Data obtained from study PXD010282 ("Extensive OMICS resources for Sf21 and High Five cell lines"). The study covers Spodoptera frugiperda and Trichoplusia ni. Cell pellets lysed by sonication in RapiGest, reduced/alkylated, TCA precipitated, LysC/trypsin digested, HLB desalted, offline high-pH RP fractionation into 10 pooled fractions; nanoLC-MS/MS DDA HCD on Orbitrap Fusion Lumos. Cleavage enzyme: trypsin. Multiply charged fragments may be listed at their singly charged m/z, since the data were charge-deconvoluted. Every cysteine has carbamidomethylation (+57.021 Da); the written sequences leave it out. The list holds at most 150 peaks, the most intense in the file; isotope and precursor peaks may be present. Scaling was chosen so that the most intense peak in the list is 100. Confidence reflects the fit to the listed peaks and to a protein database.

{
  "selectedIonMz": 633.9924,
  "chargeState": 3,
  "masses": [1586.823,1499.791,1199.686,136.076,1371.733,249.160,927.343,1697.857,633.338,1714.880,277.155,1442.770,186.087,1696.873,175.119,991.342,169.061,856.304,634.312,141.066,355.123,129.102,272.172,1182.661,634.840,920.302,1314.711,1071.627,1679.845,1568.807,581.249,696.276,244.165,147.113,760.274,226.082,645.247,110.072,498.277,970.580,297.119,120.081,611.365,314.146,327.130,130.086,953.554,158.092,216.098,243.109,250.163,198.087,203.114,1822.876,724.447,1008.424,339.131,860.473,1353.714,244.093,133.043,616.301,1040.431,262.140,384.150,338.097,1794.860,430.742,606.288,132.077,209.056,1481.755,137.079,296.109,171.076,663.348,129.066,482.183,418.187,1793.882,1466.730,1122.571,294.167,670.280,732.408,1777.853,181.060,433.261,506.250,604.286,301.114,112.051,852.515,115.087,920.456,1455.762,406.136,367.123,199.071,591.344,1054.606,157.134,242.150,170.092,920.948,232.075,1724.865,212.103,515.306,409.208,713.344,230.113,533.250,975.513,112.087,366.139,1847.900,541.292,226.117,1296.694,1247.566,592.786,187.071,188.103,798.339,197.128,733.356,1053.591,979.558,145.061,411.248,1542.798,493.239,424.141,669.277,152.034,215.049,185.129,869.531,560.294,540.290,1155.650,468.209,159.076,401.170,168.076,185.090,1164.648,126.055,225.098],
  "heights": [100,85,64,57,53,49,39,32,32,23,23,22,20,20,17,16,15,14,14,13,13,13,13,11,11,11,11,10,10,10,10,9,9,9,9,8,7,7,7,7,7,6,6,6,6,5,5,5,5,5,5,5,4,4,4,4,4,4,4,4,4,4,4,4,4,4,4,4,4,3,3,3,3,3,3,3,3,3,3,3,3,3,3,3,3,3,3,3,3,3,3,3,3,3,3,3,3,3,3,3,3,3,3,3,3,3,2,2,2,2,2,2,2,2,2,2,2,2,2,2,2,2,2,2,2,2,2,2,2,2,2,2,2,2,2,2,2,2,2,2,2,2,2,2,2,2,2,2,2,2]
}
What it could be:
* ANQSGAGDQTTQLLSRPR [almost certain]
Modifications: none | Chemical formula: C76H130N28O29 | Share of listed intensity explained: 50% | Backbone bonds with an ion: 13 of 17 | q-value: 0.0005 | Protein match: Transcription initiation factor TFIID subunit 12 (LOC118277939, A0A2H1X0Q1) | Location: 60-77 | Species: Spodoptera frugiperda | Precursor neutral mass: 1898.955 Da | Stretches of unproven order: A1-N2, Q12-L14, S15-R16
What each peak is: 175.119 (y1 +R), 272.172 (y2 +P), 515.306 (y4 +SR), 869.531 (y7 +QLL), 970.580 (y8 +T), 1071.627 (y9 +T), 1199.686 (y10 +Q), 1314.711 (y11 +D), 1371.733 (y12 +G), 1442.770 (y13 +A), 1499.791 (y14 +G), 1586.823 (y15 +S), 1714.880 (y16 +Q), 186.087 (b2 +AN), 314.146 (b3 +Q), 411.248 (y3-17), 498.277 (y4-17), 611.365 (y5-17), 724.447 (y6-17), 953.554 (y8-17), 1054.606 (y9-17), 1182.661 (y10-17), 591.344 (y10-18^2), 1296.694 (y11-18), 1353.714 (y12-18), 1568.807 (y15-18), 1696.873 (y16-18), 1697.857 (y16-17), 168.076 (b2-18), 169.061 (b2-17), 297.119 (b3-17), 384.150 (b4-17), 158.092 (a2), 129.066 (internal-GA), 145.061 (internal-SG), 188.103 (internal-QS-28), 198.087 (internal-QS-18), 212.103 (internal-QT-18), 216.098 (internal-QS), 230.113 (internal-QT), 242.150 (internal-QL), 243.109 (internal-NQ), 244.093 (internal-DQ), 301.114 (internal-GDQ), 112.087 (immonium R-17)